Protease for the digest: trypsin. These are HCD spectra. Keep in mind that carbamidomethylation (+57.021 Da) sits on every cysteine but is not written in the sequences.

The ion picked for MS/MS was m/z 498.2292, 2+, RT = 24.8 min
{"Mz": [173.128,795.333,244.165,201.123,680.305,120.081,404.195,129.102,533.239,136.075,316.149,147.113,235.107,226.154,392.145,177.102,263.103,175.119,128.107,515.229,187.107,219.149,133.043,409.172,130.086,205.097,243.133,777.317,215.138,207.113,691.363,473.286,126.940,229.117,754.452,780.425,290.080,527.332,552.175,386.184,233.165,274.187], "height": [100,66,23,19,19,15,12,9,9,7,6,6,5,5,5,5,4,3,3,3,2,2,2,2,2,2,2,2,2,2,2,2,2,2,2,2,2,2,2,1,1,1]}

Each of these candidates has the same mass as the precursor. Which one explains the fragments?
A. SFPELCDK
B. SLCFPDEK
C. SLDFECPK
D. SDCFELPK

C

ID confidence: almost certain, 99%
Assigned peaks: {"120.081": "imm(F)", "129.102": "y1-18", "130.086": "y1-17", "133.043": "imm(C(cam))", "147.113": "y1", "173.128": "a2", "201.123": "b2", "226.154": "y2-18", "229.117": "int LD", "235.107": "int DF-28", "244.165": "y2", "263.103": "int DF", "290.080": "int EC", "316.149": "b3", "386.184": "y3-18", "392.145": "int DFE", "404.195": "y3", "515.229": "y4-18", "533.239": "y4", "552.175": "int DFEC", "680.305": "y5", "777.317": "y6-18", "795.333": "y6"}